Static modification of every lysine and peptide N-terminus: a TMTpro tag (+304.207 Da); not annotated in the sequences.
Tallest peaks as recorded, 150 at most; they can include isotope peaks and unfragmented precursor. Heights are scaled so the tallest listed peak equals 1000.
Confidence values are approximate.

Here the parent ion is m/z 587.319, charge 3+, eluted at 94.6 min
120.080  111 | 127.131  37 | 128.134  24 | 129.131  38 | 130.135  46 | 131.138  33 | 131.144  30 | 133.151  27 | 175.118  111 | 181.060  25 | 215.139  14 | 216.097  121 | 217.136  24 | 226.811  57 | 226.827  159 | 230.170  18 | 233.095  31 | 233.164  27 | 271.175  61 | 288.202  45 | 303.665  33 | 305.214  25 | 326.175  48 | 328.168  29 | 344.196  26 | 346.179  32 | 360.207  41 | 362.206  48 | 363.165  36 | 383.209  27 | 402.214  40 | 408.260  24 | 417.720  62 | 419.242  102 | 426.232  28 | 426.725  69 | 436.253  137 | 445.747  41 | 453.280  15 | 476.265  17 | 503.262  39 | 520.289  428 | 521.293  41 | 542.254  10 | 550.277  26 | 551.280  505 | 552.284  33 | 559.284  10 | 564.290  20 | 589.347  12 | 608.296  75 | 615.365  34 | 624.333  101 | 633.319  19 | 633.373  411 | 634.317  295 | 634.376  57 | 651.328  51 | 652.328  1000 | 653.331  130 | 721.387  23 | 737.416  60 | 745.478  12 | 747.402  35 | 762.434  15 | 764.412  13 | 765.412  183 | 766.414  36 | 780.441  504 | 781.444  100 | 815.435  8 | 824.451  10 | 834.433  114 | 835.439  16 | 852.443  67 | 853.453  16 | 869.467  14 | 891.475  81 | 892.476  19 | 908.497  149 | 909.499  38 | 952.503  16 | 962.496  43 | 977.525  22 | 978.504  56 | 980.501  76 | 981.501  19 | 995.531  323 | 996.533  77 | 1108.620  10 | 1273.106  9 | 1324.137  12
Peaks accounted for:
175.118 y1
288.202 y2
419.242 y3
520.289 y4
633.373 y5
780.441 y6
908.497 y7
995.531 y8
1108.620 y9
436.253 b1
551.280 b2
652.328 b3
765.412 b4
852.443 b5
980.501 b6
271.175 y2-NH3
402.214 y3-NH3
503.262 y4-NH3
615.365 y5-H2O
762.434 y6-H2O
891.475 y7-NH3
445.747 y7-H2O++
977.525 y8-H2O
978.504 y8-NH3
634.317 b3-H2O
747.402 b4-H2O
834.433 b5-H2O
962.496 b6-H2O
408.260 a1
624.333 a3
737.416 a4
824.451 a5
952.503 a6
215.139 internal TI
216.097 internal SQ
233.095 internal TM
328.168 internal LTM-H2O
344.196 internal FLT-H2O
346.179 internal LTM
362.206 internal FLT
363.165 internal SQF
120.080 immonium F
305.214 tag ion
127.131 reporter
128.134 reporter
129.131 reporter
130.135 reporter
131.138 reporter
131.144 reporter
133.151 reporter
521.293 y4 isotope
552.284 b2 isotope
634.376 y5 isotope
653.331 b3 isotope
766.414 b4 isotope
781.444 y6 isotope
835.439 b5-H2O isotope
853.453 b5 isotope
892.476 y7-NH3 isotope
909.499 y7 isotope
981.501 b6 isotope
996.533 y8 isotope
Candidate: MDTISQFLTMIR (confidence 0.99)
Chemical formula: C71[13C]7H131N17[15N]2O22S2 | Share of listed intensity explained: 87% | Backbone bonds with an ion: 11 of 11 | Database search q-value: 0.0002 | From protein: Small ribosomal subunit protein uS8 (rpsH, Q6MJ26) | Precursor neutral mass: 1758.935 Da | Residues the ladder does not order: none

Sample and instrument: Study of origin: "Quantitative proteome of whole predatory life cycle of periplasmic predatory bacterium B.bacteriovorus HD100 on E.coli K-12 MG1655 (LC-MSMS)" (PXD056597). Derived from Bdellovibrio bacteriovorus HD100. Experimental condition: strain: HD100 and K-12 MG1655; material: cell pellet; genotype: wild type; medium: Ca/HEPES buffer. The peptides come from proteins digested with trypsin. These spectra were measured on Orbitrap Fusion Lumos.